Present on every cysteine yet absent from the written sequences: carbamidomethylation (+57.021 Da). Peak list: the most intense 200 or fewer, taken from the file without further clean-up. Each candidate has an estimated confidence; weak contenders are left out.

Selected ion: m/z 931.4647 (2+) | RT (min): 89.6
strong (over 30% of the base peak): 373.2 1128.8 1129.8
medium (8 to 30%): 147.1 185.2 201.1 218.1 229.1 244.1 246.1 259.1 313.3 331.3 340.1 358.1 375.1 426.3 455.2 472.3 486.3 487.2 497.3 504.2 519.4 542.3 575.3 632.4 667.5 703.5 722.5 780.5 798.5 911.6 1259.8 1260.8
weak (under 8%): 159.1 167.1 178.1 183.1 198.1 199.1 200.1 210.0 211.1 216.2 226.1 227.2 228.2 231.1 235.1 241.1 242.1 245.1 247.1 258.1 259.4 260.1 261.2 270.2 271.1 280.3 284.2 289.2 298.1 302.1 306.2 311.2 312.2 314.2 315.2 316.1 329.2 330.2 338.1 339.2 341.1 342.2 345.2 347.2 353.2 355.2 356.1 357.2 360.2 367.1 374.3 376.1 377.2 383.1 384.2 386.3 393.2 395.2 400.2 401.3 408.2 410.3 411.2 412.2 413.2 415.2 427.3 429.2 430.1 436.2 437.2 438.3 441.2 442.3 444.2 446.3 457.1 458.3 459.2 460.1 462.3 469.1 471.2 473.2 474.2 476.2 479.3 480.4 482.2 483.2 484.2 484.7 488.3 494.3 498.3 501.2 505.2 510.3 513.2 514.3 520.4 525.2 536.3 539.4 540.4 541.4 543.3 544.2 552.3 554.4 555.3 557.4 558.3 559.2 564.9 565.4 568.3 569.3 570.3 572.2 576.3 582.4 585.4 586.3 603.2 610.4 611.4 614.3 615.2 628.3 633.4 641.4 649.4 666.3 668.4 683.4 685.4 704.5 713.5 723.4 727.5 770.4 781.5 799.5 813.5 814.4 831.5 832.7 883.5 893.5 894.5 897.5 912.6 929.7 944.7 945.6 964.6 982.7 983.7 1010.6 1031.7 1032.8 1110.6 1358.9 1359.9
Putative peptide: MNEEVMPSIQALGMLAK (very strong)
Chemical formula: C79H136N20O25S3
Calculated monoisotopic mass: 1860.9148 Da
Share of listed intensity explained: 39%
Bonds covered: 12 of 16
Neutral mass: 1860.915 Da
Order not shown by the fragments: M1-N2, P7-S8, I9-Q10, L15-A16
Matched peaks: y1 = 147.1 | a2 or y2 = 218.1 | b2-H2O = 228.2 | b2-NH3 = 229.1 | b2 = 246.1 | y3-H2O = 313.3 | y3 = 331.3 | a3 = 347.2 | b3-NH3 = 358.1 | b3 = 375.1 | b3 M+1 = 376.1 | y4 = 462.3 | a4 = 476.2 | b4-H2O = 486.3 | b4-NH3 = 487.2 | b4-NH3 M+1 = 488.3 | b4 = 504.2 | b4 M+1 = 505.2 | y5 = 519.4 | y5 M+1 = 520.4 | a5 = 575.3 | b5-H2O = 585.4 | b5-NH3 = 586.3 | b5 = 603.2 | y6 = 632.4 | y6 M+1 = 633.4 | y7 = 703.5 | y7 M+1 = 704.5 | y9 = 944.7 | y9 M+1 = 945.6 | y11 = 1128.8 | y11 M+1 = 1129.8 | y12 = 1259.8 | y12 M+1 = 1260.8 | y13 = 1358.9 | y13 M+1 = 1359.9

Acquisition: Peptides were produced with trypsin as the protease. Precursors were fragmented using HCD. Fragment m/z values are accurate only to about 0.5.